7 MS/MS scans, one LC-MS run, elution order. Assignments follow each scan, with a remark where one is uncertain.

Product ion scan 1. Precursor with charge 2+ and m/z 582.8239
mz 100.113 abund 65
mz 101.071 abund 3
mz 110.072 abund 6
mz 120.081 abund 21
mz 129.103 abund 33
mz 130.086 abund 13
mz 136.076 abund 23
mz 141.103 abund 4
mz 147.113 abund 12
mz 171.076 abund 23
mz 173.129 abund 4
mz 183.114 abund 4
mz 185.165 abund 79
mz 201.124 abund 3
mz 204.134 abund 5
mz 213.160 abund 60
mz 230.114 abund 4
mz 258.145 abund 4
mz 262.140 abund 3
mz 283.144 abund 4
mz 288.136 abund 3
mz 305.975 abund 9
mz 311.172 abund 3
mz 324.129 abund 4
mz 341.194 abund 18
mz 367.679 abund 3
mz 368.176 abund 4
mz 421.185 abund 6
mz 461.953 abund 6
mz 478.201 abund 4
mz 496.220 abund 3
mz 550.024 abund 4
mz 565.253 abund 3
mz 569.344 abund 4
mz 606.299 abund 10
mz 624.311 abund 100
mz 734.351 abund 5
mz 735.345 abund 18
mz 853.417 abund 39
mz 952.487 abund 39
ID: VIVTQPGEHGK (95%)
PTMs: none; Bonds covered: 6 of 10; Species: Clostridioides difficile; Residues the ladder does not order: V1-I2, T4-Q5, P6-E8
Ions assigned:
mz 100.113 abund 65 = unknown
mz 101.071 abund 3 = imm. Q
mz 110.072 abund 6 = imm. H
mz 120.081 abund 21 = unknown
mz 129.103 abund 33 = y1-H2O
mz 130.086 abund 13 = y1-NH3
mz 136.076 abund 23 = unknown
mz 141.103 abund 4 = unknown
mz 147.113 abund 12 = y1
mz 171.076 abund 23 = unknown
mz 173.129 abund 4 = internal VT-CO
mz 183.114 abund 4 = internal VT-H2O
mz 185.165 abund 79 = a2
mz 201.124 abund 3 = internal VT
mz 204.134 abund 5 = y2
mz 213.160 abund 60 = b2
mz 230.114 abund 4 = internal TQ
mz 258.145 abund 4 = unknown
mz 262.140 abund 3 = unknown
mz 283.144 abund 4 = unknown
mz 288.136 abund 3 = unknown
mz 305.975 abund 9 = unknown
mz 311.172 abund 3 = unknown
mz 324.129 abund 4 = internal GEH
mz 341.194 abund 18 = y3
mz 367.679 abund 3 = unknown
mz 368.176 abund 4 = y7-NH3++
mz 421.185 abund 6 = internal PGEH
mz 461.953 abund 6 = unknown
mz 478.201 abund 4 = internal PGEHG
mz 496.220 abund 3 = unknown
mz 550.024 abund 4 = unknown
mz 565.253 abund 3 = unknown
mz 569.344 abund 4 = unknown
mz 606.299 abund 10 = y6-H2O
mz 624.311 abund 100 = y6
mz 734.351 abund 5 = unknown
mz 735.345 abund 18 = y7-NH3
mz 853.417 abund 39 = y8
mz 952.487 abund 39 = y9

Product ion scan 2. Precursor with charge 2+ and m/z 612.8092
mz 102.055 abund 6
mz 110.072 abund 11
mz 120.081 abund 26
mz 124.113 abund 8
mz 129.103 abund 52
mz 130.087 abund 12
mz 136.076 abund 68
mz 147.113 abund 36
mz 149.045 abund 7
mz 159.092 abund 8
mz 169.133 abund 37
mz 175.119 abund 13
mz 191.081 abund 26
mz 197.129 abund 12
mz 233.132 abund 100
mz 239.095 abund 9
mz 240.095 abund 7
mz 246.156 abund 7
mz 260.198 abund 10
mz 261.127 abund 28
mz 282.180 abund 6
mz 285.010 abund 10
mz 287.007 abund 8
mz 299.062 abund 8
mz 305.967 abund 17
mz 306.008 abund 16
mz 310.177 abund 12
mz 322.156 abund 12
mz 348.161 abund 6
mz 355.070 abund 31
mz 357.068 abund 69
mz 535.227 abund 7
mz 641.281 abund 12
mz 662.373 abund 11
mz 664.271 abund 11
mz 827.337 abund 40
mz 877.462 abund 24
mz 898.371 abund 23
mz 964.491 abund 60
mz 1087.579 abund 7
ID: M(+15.99)LSSQSSVELK (70%); none of these (30%)
Ions assigned:
mz 102.055 abund 6 = imm. E
mz 110.072 abund 11 = unknown
mz 120.081 abund 26 = unknown
mz 124.113 abund 8 = unknown
mz 129.103 abund 52 = y1-H2O
mz 130.087 abund 12 = y1-NH3
mz 136.076 abund 68 = unknown
mz 147.113 abund 36 = y1
mz 149.045 abund 7 = unknown
mz 159.092 abund 8 = unknown
mz 169.133 abund 37 = unknown
mz 175.119 abund 13 = unknown
mz 191.081 abund 26 = unknown
mz 197.129 abund 12 = b2-CH4SO
mz 233.132 abund 100 = a2
mz 239.095 abund 9 = unknown
mz 240.095 abund 7 = unknown
mz 246.156 abund 7 = unknown
mz 260.198 abund 10 = y2
mz 261.127 abund 28 = b2
mz 282.180 abund 6 = unknown
mz 285.010 abund 10 = unknown
mz 287.007 abund 8 = unknown
mz 299.062 abund 8 = unknown
mz 305.967 abund 17 = unknown
mz 306.008 abund 16 = unknown
mz 310.177 abund 12 = unknown
mz 322.156 abund 12 = unknown
mz 348.161 abund 6 = b3
mz 355.070 abund 31 = unknown
mz 357.068 abund 69 = unknown
mz 535.227 abund 7 = unknown
mz 641.281 abund 12 = unknown
mz 662.373 abund 11 = y6
mz 664.271 abund 11 = unknown
mz 827.337 abund 40 = unknown
mz 877.462 abund 24 = y8
mz 898.371 abund 23 = unknown
mz 964.491 abund 60 = y9
mz 1087.579 abund 7 = unknown

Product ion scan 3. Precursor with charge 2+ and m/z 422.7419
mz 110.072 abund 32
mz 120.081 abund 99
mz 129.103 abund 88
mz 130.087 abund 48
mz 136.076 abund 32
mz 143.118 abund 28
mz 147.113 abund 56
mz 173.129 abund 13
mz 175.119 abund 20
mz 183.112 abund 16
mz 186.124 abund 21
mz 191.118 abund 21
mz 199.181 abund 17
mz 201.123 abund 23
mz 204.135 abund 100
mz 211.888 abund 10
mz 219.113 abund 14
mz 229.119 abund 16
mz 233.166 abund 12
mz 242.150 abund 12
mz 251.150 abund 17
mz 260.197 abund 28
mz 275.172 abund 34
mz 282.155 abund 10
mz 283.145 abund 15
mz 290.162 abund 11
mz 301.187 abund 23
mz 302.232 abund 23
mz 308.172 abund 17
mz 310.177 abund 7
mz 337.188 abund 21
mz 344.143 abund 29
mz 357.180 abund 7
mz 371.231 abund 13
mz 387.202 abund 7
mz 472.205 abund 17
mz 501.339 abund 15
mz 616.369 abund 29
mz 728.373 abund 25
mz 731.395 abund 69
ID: IDDLQLK (85%); none of these (15%)
PTMs: none; Bonds covered: 5 of 6; Species: Clostridioides difficile; Residues the ladder does not order: L4-Q5
Ions assigned:
mz 110.072 abund 32 = unknown
mz 120.081 abund 99 = unknown
mz 129.103 abund 88 = y1-H2O
mz 130.087 abund 48 = y1-NH3
mz 136.076 abund 32 = unknown
mz 143.118 abund 28 = unknown
mz 147.113 abund 56 = y1
mz 173.129 abund 13 = unknown
mz 175.119 abund 20 = unknown
mz 183.112 abund 16 = unknown
mz 186.124 abund 21 = unknown
mz 191.118 abund 21 = unknown
mz 199.181 abund 17 = unknown
mz 201.123 abund 23 = a2
mz 204.135 abund 100 = unknown
mz 211.888 abund 10 = unknown
mz 219.113 abund 14 = unknown
mz 229.119 abund 16 = b2
mz 233.166 abund 12 = unknown
mz 242.150 abund 12 = unknown
mz 251.150 abund 17 = unknown
mz 260.197 abund 28 = y2
mz 275.172 abund 34 = unknown
mz 282.155 abund 10 = unknown
mz 283.145 abund 15 = unknown
mz 290.162 abund 11 = unknown
mz 301.187 abund 23 = unknown
mz 302.232 abund 23 = unknown
mz 308.172 abund 17 = unknown
mz 310.177 abund 7 = unknown
mz 337.188 abund 21 = unknown
mz 344.143 abund 29 = b3
mz 357.180 abund 7 = internal DLQ
mz 371.231 abund 13 = y3-NH3
mz 387.202 abund 7 = unknown
mz 472.205 abund 17 = internal DDLQ
mz 501.339 abund 15 = y4
mz 616.369 abund 29 = y5
mz 728.373 abund 25 = unknown
mz 731.395 abund 69 = y6

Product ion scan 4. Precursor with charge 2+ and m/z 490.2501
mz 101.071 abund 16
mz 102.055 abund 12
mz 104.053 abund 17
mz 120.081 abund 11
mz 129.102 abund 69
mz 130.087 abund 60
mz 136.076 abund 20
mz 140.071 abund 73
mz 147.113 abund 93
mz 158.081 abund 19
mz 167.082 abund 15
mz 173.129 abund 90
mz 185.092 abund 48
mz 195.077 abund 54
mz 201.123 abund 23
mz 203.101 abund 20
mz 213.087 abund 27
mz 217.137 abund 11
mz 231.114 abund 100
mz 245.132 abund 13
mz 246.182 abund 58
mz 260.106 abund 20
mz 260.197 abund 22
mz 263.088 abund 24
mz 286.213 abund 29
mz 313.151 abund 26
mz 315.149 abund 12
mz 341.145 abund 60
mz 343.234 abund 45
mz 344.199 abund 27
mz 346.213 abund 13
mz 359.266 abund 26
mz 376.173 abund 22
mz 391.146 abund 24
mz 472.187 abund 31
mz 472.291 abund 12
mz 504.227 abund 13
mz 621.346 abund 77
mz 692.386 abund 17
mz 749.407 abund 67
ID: ETGAMMIVK (98%)
PTMs: none; Bonds covered: 6 of 8; Species: Clostridioides difficile; Residues the ladder does not order: E1-T2
Ions assigned:
mz 101.071 abund 16 = unknown
mz 102.055 abund 12 = a1
mz 104.053 abund 17 = imm. M
mz 120.081 abund 11 = unknown
mz 129.102 abund 69 = y1-H2O
mz 130.087 abund 60 = y1-NH3
mz 136.076 abund 20 = unknown
mz 140.071 abund 73 = unknown
mz 147.113 abund 93 = y1
mz 158.081 abund 19 = unknown
mz 167.082 abund 15 = unknown
mz 173.129 abund 90 = unknown
mz 185.092 abund 48 = unknown
mz 195.077 abund 54 = unknown
mz 201.123 abund 23 = unknown
mz 203.101 abund 20 = a2
mz 213.087 abund 27 = b2-H2O
mz 217.137 abund 11 = unknown
mz 231.114 abund 100 = unknown
mz 245.132 abund 13 = unknown
mz 246.182 abund 58 = y2
mz 260.106 abund 20 = internal GAM
mz 260.197 abund 22 = unknown
mz 263.088 abund 24 = unknown
mz 286.213 abund 29 = unknown
mz 313.151 abund 26 = unknown
mz 315.149 abund 12 = unknown
mz 341.145 abund 60 = b4-H2O
mz 343.234 abund 45 = unknown
mz 344.199 abund 27 = internal MIV
mz 346.213 abund 13 = unknown
mz 359.266 abund 26 = y3
mz 376.173 abund 22 = internal MMI
mz 391.146 abund 24 = internal GAMM
mz 472.187 abund 31 = b5-H2O
mz 472.291 abund 12 = unknown
mz 504.227 abund 13 = unknown
mz 621.346 abund 77 = y5
mz 692.386 abund 17 = y6
mz 749.407 abund 67 = y7

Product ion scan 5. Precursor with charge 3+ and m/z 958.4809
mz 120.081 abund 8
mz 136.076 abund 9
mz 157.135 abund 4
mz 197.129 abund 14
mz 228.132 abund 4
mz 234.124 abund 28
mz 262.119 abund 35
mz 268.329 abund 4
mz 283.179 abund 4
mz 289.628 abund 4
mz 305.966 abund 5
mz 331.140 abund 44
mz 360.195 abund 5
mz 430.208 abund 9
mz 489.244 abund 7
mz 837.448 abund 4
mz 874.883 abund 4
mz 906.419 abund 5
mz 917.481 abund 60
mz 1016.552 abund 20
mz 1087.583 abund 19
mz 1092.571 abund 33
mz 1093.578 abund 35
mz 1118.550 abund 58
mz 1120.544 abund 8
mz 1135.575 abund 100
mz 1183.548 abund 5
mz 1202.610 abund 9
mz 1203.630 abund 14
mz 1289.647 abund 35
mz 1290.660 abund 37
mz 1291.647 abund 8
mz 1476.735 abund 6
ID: none found

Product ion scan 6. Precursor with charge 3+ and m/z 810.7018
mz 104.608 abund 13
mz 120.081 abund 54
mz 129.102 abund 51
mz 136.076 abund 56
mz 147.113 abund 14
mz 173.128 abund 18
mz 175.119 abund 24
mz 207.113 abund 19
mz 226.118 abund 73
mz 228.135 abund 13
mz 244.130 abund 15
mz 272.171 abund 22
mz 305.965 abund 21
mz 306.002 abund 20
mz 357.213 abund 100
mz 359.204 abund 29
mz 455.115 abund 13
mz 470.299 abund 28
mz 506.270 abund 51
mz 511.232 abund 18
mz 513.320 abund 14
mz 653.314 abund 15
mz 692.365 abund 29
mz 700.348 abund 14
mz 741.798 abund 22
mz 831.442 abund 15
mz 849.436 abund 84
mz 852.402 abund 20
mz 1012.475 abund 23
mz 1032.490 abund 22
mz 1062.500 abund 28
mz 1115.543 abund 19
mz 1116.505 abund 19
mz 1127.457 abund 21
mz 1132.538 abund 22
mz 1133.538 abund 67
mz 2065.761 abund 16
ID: IGTFETSIVPEEDC(+57.02)C(+57.02)SVFSPR (90%)
PTMs: carbamidomethylation on C14 and carbamidomethylation on C15; Bonds covered: 9 of 20; Species: Clostridioides difficile; Residues the ladder does not order: I1-I8, P10-E12, D13-C14, S16-V17
Ions assigned:
mz 104.608 abund 13 = unknown
mz 120.081 abund 54 = imm. F
mz 129.102 abund 51 = unknown
mz 136.076 abund 56 = unknown
mz 147.113 abund 14 = unknown
mz 173.128 abund 18 = unknown
mz 175.119 abund 24 = y1
mz 207.113 abund 19 = unknown
mz 226.118 abund 73 = unknown
mz 228.135 abund 13 = unknown
mz 244.130 abund 15 = unknown
mz 272.171 abund 22 = y2
mz 305.965 abund 21 = unknown
mz 306.002 abund 20 = unknown
mz 357.213 abund 100 = unknown
mz 359.204 abund 29 = y3
mz 455.115 abund 13 = unknown
mz 470.299 abund 28 = unknown
mz 506.270 abund 51 = y4
mz 511.232 abund 18 = unknown
mz 513.320 abund 14 = unknown
mz 653.314 abund 15 = unknown
mz 692.365 abund 29 = y6
mz 700.348 abund 14 = unknown
mz 741.798 abund 22 = y12++
mz 831.442 abund 15 = unknown
mz 849.436 abund 84 = b8
mz 852.402 abund 20 = y7
mz 1012.475 abund 23 = unknown
mz 1032.490 abund 22 = unknown
mz 1062.500 abund 28 = unknown
mz 1115.543 abund 19 = unknown
mz 1116.505 abund 19 = unknown
mz 1127.457 abund 21 = y9
mz 1132.538 abund 22 = unknown
mz 1133.538 abund 67 = unknown
mz 2065.761 abund 16 = unknown

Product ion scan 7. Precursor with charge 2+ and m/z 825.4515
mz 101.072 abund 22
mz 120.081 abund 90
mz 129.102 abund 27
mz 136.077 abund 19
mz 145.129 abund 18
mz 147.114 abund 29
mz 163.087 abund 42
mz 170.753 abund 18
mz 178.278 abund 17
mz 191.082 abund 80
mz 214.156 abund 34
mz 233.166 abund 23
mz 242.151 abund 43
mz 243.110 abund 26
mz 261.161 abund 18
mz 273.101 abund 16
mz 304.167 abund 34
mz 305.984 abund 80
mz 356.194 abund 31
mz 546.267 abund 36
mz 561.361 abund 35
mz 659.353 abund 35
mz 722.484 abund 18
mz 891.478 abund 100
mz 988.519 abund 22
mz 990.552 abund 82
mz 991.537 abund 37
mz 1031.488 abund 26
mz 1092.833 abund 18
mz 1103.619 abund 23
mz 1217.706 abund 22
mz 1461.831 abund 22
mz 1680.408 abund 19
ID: none found

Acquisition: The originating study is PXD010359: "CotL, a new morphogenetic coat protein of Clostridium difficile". This sample is of Clostridioides difficile 630 origin. The sample: strain: 630; material: spores; extract: total spore proteins, urea 8 M. Proteolysis: trypsin. MS/MS on Q Exactive HF, fragmentation by HCD.